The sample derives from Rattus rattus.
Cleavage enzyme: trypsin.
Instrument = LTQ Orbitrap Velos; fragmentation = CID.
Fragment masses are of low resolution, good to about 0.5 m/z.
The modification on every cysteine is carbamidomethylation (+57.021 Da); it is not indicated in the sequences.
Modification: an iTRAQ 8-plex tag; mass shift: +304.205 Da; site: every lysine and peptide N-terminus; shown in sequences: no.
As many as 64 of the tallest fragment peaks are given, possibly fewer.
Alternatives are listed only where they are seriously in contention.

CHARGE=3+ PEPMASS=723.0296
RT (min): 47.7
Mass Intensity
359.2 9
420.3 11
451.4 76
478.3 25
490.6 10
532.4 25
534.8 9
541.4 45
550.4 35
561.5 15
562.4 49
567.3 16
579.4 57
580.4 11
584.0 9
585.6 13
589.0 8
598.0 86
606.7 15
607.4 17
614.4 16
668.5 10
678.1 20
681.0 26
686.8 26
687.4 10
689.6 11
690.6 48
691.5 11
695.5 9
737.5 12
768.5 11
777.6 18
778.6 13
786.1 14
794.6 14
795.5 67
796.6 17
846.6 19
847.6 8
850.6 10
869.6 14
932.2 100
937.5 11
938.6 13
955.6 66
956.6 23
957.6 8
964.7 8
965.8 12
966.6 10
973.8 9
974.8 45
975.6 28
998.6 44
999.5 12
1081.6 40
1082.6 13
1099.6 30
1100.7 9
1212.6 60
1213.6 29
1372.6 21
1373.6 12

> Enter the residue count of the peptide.
Length: 13 residues.

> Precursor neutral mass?
It comes to 2166.067 Da, via (m/z − 1.00728) × 3.

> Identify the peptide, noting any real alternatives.
1. DFSNTETLCSEQK (0.99)

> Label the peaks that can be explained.
420.3 b_1
451.4 y_1
478.3 y_5++
534.8 y_6++
541.4 b_7-H2O++
550.4 b_7++
561.5 y_2-H2O
562.4 y_2-NH3
567.3 b_2
579.4 y_2
580.4 y_2 isotope
585.6 y_7++
598.0 b_8-H2O++
678.1 b_9-H2O++
686.8 b_9++
768.5 b_4
786.1 b_11-H2O++
795.5 y_4
796.6 y_4 isotope
869.6 b_5
937.5 y_5-H2O
955.6 y_5
956.6 y_5 isotope
998.6 b_6
999.5 b_6 isotope
1081.6 b_7-H2O
1082.6 b_7-H2O isotope
1099.6 b_7
1100.7 b_7 isotope
1212.6 b_8
1213.6 b_8 isotope
1372.6 b_9
1373.6 b_9 isotope